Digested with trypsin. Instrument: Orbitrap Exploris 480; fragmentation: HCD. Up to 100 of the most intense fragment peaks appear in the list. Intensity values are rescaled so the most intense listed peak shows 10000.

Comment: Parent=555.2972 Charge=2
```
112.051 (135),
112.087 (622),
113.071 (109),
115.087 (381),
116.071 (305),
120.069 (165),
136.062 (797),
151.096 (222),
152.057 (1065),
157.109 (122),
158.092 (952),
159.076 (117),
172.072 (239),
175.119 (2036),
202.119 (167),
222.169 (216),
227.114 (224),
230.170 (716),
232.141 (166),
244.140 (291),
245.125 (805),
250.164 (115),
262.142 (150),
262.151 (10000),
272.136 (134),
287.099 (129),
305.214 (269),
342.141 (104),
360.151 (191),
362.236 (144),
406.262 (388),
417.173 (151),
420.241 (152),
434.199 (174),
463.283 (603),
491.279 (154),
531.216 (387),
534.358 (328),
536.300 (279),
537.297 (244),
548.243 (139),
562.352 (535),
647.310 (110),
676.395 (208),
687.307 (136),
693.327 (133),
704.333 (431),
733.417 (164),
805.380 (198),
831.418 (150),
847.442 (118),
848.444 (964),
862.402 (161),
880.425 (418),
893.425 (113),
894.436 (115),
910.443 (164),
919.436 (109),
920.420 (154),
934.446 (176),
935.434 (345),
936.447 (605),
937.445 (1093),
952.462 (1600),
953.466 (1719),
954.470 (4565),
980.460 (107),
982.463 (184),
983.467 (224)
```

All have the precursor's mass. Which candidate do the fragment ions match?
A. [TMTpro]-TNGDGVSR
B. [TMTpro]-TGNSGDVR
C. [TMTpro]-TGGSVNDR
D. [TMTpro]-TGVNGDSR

Option D. b and y ions matched to peaks: 5 for A, 5 for B, 5 for C and 12 for D.

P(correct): 0.99
Ion assignments: 262.151 is y2 | 175.119 is y1 | 848.444 is b6 | 158.092 is y1-NH3 | 245.125 is y2-NH3 | 112.087 is imm(R-NH3) | 463.283 is b2 | 562.352 is b3 | 704.333 is y7 | 406.262 is b1 | 531.216 is y5-NH3 | 534.358 is a3 | 244.140 is y2-H2O | 305.214 is cleaved tag | 172.072 is int NG | 676.395 is b4 | 360.151 is y3-NH3 | 434.199 is y4 | 733.417 is b5 | 417.173 is y4-NH3 | 831.418 is b6-NH3 | 548.243 is y5 | 687.307 is y7-NH3 | 287.099 is int NGD | 157.109 is y1-H2O | 647.310 is y6